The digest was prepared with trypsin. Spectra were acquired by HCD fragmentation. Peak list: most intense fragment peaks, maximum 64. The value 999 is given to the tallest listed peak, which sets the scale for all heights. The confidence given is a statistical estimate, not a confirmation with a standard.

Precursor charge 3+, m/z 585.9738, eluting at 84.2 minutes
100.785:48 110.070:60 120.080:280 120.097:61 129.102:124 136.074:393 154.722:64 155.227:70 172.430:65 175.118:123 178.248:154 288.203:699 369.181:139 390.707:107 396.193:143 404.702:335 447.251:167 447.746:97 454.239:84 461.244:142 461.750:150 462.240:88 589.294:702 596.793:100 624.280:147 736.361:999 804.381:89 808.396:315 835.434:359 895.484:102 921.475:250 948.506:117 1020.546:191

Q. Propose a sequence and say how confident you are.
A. DNKEHLAIVFGEDIR [confident]

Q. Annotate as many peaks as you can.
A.
175.12  y1
288.20  y2
589.29  y5
736.36  y6
835.43  y7
948.51  y8
624.28  b5
369.18  b6²⁺
808.40  b7
404.70  b7²⁺
921.48  b8
461.24  b8²⁺
1020.55  b9
396.19  b7-NH3²⁺
110.07  imm(H)
120.08  imm(F)

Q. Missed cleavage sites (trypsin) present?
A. After K3; 1 in total.

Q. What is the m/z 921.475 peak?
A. Peak at m/z 921.475, assigned b8: the first 8 residues (DNKEHLAI), charge 1+.

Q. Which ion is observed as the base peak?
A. m/z 736.361, ion y6, the last 6 residues (FGEDIR), charge 1+.